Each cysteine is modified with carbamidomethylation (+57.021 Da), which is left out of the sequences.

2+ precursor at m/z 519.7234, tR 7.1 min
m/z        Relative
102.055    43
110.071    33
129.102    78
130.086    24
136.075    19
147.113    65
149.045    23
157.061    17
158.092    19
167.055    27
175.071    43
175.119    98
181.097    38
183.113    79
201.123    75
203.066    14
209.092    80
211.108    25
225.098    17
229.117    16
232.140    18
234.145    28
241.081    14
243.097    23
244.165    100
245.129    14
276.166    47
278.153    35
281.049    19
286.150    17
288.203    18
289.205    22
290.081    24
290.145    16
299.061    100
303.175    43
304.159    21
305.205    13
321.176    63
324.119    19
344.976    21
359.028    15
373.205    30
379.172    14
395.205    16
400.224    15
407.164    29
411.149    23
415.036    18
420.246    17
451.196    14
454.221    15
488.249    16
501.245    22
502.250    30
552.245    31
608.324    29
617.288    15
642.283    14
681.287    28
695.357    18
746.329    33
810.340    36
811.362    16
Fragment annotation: 175.119 = y1 +R, 304.159 = y2 +E, 451.196 = y3 +M[Oxidation], 552.245 = y4 +T, 681.287 = y5 +E, 229.117 = b2 +EV, 158.092 = y1-NH3, 286.150 = y2-H2O, 488.249 = y4-CH4SO, 617.288 = y5-CH4SO, 746.329 = y6-CH4SO, 211.108 = b2-H2O, 102.055 = a1, 201.123 = a2
Suggested sequence: EVEETM[Oxidation]ER
Confidence: high, 99%
Modified residues: oxidation on M6
Chemical formula: C40H67N11O19S
Calculated mass: 1037.4335 Da
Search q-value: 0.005
Neutral mass: 1037.432 Da
Order not fixed by the main ion series: E1-V2

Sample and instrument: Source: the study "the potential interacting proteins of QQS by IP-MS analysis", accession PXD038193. Organism(s): Arabidopsis thaliana. Digestion protease: trypsin. Fragment spectra were generated by HCD and measured on LTQ.